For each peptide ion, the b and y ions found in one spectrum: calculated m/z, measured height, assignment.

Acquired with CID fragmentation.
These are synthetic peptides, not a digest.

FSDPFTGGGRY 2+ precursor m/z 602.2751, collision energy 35
235.108 8 b(2)+
338.182 1 y(2)+
350.135 24 b(3)+
379.185 3 y(7)++
395.204 6 y(3)+
427.711 43 y(8)++
447.187 4 b(4)+
452.225 14 y(4)+
485.225 49 y(9)++
509.247 50 y(5)+
511.738 15 b(10)++
528.741 2 y(10)++
594.256 12 b(5)+
610.294 32 y(6)+
695.304 21 b(6)+
752.325 6 b(7)+
757.363 11 y(7)+
809.346 3 b(8)+
854.416 100 y(8)+
969.442 29 y(9)+
1022.469 2 b(10)+
1056.474 5 y(10)+

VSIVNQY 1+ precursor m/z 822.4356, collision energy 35
300.192 3 b(3)+
310.140 9 y(2)+
399.260 4 b(4)+
424.183 31 y(3)+
513.303 25 b(5)+
523.251 17 y(4)+
636.335 17 y(5)+
641.362 100 b(6)+
723.367 1 y(6)+

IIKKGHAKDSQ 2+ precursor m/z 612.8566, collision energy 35
227.175 7 b(2)+
234.108 13 y(2)+
349.135 4 y(3)+
355.270 9 b(3)+
435.725 7 y(8)++
438.793 11 b(8)++
477.230 22 y(4)+
483.365 9 b(4)+
496.306 38 b(9)++
499.773 100 y(9)++
539.822 69 b(10)++
540.387 33 b(5)+
548.267 31 y(5)+
556.315 22 y(10)++
677.446 13 b(6)+
685.326 13 y(6)+
742.348 60 y(7)+
748.483 13 b(7)+
870.443 44 y(8)+
876.578 22 b(8)+
991.605 24 b(9)+
998.538 22 y(9)+
1078.637 16 b(10)+